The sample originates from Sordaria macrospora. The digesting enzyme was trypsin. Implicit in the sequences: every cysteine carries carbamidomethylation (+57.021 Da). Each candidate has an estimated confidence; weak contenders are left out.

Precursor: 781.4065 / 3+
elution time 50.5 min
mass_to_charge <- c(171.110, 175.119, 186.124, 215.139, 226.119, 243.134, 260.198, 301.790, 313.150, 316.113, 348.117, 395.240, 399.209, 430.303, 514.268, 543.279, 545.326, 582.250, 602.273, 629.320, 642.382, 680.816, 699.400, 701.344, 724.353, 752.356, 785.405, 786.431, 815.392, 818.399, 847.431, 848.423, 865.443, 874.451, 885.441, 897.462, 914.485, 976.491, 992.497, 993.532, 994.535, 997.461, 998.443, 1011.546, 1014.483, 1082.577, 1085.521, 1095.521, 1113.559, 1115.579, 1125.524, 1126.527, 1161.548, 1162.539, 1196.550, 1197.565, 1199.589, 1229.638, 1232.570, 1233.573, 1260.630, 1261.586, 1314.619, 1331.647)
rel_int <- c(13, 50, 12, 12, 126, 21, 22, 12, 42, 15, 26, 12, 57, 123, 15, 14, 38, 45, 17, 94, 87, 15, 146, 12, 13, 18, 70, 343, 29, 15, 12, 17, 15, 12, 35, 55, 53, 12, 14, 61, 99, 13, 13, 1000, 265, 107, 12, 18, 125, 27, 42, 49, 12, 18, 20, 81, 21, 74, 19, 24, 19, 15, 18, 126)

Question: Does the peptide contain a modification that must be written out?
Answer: Yes, the peptide carries deamidation on N19.

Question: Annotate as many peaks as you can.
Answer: 260.198 (y2 +IK), 430.303 (y4 +GL), 545.326 (y5 +N(+0.98)), 642.382 (y6 +P), 699.400 (y7 +G), 786.431 (y8 +S), 914.485 (y9 +Q), 1011.546 (y10 +P), 1082.577 (y11 +A), 1229.638 (y12 +F), 171.110 (b2 +GL), 514.268 (b5 +QNT), 885.441 (b9), 1014.483 (b10 +E), 1113.559 (b11 +V), 1260.630 (b12 +F), 1331.647 (b13 +A), 897.462 (y9-NH3), 993.532 (y10-H2O), 994.535 (y10-NH3), 997.461 (b10-NH3), 1095.521 (b11-H2O), 1314.619 (b13-NH3), 186.124 (GK internal), 226.119 (PQ internal), 313.150 (PQS internal), 316.113 (DAE internal), 582.250 (PQSGPN(+0.98) internal)

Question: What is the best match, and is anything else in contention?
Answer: GLQNTGKDAEVFAPQSGPN(+0.98)GLIK (very high)

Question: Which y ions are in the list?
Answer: y2, y4, y5, y6, y7, y8, y9, y10, y11 and y12.

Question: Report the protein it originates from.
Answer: Uricase (SMACR_02127, A0A8S8ZWE1), residues 280 to 302.